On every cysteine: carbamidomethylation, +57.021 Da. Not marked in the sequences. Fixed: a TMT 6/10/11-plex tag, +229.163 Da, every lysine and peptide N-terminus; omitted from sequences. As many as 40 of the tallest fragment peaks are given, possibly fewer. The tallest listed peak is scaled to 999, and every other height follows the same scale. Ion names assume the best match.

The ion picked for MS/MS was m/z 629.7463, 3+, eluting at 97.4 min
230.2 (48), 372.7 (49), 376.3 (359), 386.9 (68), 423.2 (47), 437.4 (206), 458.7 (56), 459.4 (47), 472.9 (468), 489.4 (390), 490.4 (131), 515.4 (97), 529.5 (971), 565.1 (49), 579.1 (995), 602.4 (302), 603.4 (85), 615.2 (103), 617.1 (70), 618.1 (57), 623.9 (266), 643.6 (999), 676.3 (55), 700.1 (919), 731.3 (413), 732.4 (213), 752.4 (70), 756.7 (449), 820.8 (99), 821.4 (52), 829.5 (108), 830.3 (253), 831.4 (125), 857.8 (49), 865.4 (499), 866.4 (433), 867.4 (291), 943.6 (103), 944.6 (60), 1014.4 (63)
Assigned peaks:
376.3,y1 +K
489.4,y2 +L
602.4,y3 +L
731.3,y4 +E
423.2,y5^2 +I
579.1,b6^2
643.6,b7^2 +E
700.1,b8^2 +L
756.7,b9^2 +L
623.9,precursor-H2O^3
490.4,y2+i
603.4,y3+i
732.4,y4+i
Peptide call: QKSIQIELLK
How sure: near certain
PTMs: only the fixed ones
Precursor error: -0.1 ppm
Explained intensity: 55%
Bond coverage: 5 of 9
Precursor neutral mass: 1886.217 Da
Order not shown by the fragments: Q1-Q5

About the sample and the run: Derived from Mus musculus. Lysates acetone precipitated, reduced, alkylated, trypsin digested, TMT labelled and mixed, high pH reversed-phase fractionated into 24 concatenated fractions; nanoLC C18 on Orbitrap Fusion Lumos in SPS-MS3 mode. The proteins were cleaved with trypsin. The method of fragmentation was CID. Fragment tolerance: 0.5 m/z.